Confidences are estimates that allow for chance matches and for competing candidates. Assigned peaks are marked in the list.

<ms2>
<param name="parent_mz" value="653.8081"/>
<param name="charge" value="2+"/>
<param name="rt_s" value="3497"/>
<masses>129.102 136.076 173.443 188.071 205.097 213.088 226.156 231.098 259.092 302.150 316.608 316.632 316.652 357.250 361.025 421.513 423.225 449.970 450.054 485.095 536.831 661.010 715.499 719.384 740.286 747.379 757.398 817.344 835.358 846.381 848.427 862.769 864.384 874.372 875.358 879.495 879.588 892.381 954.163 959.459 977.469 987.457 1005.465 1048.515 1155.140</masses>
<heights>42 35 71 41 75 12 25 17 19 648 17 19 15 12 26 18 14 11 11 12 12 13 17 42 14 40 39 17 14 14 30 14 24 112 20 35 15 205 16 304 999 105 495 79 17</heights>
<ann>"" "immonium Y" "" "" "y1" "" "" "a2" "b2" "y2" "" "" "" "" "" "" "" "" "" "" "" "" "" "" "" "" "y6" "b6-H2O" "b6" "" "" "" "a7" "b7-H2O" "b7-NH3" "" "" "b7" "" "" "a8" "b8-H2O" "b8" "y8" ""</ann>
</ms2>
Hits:
  EEYQREGIPW (99%)
Elemental formula: C59H83N15O19
Precursor mass error: +2.1 ppm
Bonds covered: 6 of 9
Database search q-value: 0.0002
Measured neutral mass: 1305.602 Da

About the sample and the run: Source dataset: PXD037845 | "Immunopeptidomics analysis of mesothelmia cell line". The biological source of the sample is Homo sapiens. Keep in mind that nobody digested this sample with a protease before measuring it. The instrument used was Orbitrap Fusion.